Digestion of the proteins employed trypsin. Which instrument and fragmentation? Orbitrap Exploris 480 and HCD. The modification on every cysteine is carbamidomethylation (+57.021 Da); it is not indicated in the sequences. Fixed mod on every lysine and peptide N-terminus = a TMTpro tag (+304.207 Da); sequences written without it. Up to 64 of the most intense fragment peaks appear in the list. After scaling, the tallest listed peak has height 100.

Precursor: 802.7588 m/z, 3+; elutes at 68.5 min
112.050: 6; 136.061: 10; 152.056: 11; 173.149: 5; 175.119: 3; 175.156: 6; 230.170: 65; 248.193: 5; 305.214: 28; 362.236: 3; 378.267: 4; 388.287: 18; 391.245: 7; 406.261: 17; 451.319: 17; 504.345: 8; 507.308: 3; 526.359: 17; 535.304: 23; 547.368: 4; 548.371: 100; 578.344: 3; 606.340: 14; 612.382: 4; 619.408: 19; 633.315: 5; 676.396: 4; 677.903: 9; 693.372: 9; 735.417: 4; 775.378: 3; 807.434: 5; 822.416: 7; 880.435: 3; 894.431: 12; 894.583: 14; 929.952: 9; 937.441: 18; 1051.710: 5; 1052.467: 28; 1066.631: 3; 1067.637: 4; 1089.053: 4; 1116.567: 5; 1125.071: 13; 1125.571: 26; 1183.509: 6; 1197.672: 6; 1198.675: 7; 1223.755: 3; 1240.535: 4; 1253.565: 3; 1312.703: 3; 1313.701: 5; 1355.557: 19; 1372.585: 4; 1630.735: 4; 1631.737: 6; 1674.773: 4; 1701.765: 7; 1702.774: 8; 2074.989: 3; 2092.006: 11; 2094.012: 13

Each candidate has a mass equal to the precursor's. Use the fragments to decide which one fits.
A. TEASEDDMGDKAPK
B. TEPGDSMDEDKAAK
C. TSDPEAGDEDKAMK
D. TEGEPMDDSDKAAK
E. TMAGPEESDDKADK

Answer: A (TEASEDDMGDKAPK).

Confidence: almost certain
Fragment ions: 305.214 [cleaved tag], 378.267 [a1], 406.261 [b1], 451.319 [y1], 504.345 [int. KA], 507.308 [a2], 526.359 [y4++], 535.304 [b2], 548.371 [y2], 578.344 [a3], 606.340 [b3], 612.382 [y6++], 619.408 [y3], 676.396 [int. GDKA], 677.903 [y7++], 693.372 [b4], 735.417 [y8++], 822.416 [b5], 894.431 [b11++], 929.952 [b12++], 937.441 [b6], 1051.710 [y4], 1052.467 [b7], 1183.509 [b8], 1223.755 [y6], 1240.535 [b9], 1355.557 [b10]